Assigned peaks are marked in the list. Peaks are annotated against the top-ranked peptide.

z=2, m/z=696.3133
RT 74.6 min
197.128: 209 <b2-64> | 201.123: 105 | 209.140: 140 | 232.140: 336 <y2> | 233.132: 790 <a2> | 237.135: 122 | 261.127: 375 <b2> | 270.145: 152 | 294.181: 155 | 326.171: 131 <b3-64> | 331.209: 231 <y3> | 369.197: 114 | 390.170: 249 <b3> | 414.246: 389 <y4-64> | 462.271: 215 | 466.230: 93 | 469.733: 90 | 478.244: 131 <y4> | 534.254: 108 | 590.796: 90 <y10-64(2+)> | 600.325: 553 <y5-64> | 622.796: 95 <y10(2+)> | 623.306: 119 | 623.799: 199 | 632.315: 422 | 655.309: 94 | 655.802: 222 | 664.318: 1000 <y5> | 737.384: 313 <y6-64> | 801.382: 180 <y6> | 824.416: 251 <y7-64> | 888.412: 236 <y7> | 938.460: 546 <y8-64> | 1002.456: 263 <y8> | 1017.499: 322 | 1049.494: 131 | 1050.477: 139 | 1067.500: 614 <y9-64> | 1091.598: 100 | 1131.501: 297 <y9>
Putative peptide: M[+15.9949]LENSHWM[+15.9949]VGR
Chance of being right: 99%
Alternatives: none
Modified residues: oxidation on M1 and oxidation on M8 | Formula: C58H90N18O18S2 | Explained intensity: 71% | Bonds covered: 9 of 10 | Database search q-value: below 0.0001 | Observed mass: 1390.612 Da | Order not fixed by the main ion series: G10-R11

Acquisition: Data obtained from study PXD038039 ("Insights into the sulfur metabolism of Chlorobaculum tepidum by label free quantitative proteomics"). The sample comes from Chlorobaculum tepidum TLS. Conditions of this sample: material: whole cell lysate; time: 40 hours post incubation. The digest was prepared with trypsin. The spectra were recorded with HCD fragmentation.